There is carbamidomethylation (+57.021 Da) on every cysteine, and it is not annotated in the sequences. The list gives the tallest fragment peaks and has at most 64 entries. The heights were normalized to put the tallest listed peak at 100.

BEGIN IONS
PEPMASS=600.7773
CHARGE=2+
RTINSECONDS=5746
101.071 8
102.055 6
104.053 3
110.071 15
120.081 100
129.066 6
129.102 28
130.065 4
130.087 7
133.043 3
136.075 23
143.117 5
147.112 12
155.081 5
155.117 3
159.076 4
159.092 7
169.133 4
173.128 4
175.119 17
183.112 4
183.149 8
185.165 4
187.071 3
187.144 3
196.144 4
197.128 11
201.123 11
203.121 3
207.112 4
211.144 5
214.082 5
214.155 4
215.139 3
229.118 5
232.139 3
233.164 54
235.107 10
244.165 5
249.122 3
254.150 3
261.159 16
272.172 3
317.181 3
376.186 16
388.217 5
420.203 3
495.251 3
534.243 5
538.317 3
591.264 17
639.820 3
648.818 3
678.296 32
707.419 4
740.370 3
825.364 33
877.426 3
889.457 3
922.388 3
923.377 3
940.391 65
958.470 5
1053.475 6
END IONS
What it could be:
- FLDFSGNGMGR (0.99)
Monoisotopic mass: 1199.5393 Da | Mass error: +0.6 ppm | Explained intensity: 61% | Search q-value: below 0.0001 | Protein's organism: Mus musculus | Measured neutral mass: 1199.540 Da
Assignments:
  104.053 immonium M
  120.081 immonium F
  175.119 y1
  201.123 int LD-CO
  207.112 int FS-CO
  229.118 int LD
  232.139 y2
  233.164 a2
  235.107 int FS
  261.159 b2
  376.186 b3
  420.203 y4
  534.243 y5
  591.264 y6
  678.296 y7
  825.364 y8
  922.388 y9-H2O
  940.391 y9
  1053.475 y10

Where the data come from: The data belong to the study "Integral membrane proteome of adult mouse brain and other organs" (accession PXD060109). The sample material stems from Mus musculus. Sample conditions: genotype: wild type; material: spleen; extract: integral membrane fraction (carbonate-extracted); time: adult. The peptides come from proteins digested with trypsin.